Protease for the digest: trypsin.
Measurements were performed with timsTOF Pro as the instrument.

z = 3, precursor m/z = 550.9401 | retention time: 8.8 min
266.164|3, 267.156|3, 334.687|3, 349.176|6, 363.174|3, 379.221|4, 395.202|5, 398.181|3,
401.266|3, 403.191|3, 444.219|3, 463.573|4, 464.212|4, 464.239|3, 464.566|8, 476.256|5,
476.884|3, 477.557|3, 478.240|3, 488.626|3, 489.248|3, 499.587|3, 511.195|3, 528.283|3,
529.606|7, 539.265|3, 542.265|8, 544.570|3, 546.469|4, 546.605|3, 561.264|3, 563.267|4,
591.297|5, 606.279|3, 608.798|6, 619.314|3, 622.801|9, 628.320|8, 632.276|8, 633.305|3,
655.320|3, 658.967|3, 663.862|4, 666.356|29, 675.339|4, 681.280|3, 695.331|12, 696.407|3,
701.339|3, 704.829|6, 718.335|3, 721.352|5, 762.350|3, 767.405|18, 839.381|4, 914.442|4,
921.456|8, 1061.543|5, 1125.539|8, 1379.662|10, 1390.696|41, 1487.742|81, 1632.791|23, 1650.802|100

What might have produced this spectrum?
YPHKPNM[Oxidation]TPSTHPK
Certainty: 99%
Lower-ranked matches: none

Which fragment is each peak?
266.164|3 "?", 267.156|3 "?", 334.687|3 "?", 349.176|6 "?", 363.174|3 "?", 379.221|4 "?", 395.202|5 "?", 398.181|3 "b3+",
401.266|3 "?", 403.191|3 "?", 444.219|3 "?", 463.573|4 "?", 464.212|4 "?", 464.239|3 "?", 464.566|8 "?", 476.256|5 "?",
476.884|3 "?", 477.557|3 "?", 478.240|3 "?", 488.626|3 "?", 489.248|3 "?", 499.587|3 "?", 511.195|3 "?", 528.283|3 "?",
529.606|7 "precursor-CH4SO+++", 539.265|3 "?", 542.265|8 "?", 544.570|3 "?", 546.469|4 "?", 546.605|3 "?", 561.264|3 "?", 563.267|4 "y10++",
591.297|5 "?", 606.279|3 "?", 608.798|6 "?", 619.314|3 "?", 622.801|9 "?", 628.320|8 "?", 632.276|8 "?", 633.305|3 "?",
655.320|3 "?", 658.967|3 "?", 663.862|4 "?", 666.356|29 "y6+", 675.339|4 "?", 681.280|3 "?", 695.331|12 "b12-H2O++", 696.407|3 "?",
701.339|3 "?", 704.829|6 "?", 718.335|3 "?", 721.352|5 "?", 762.350|3 "?", 767.405|18 "y7+", 839.381|4 "?", 914.442|4 "y8+",
921.456|8 "b8-CH4SO+", 1061.543|5 "y10-CH4SO+", 1125.539|8 "y10+", 1379.662|10 "?", 1390.696|41 "y12+", 1487.742|81 "y13+", 1632.791|23 "?", 1650.802|100 "precursor+"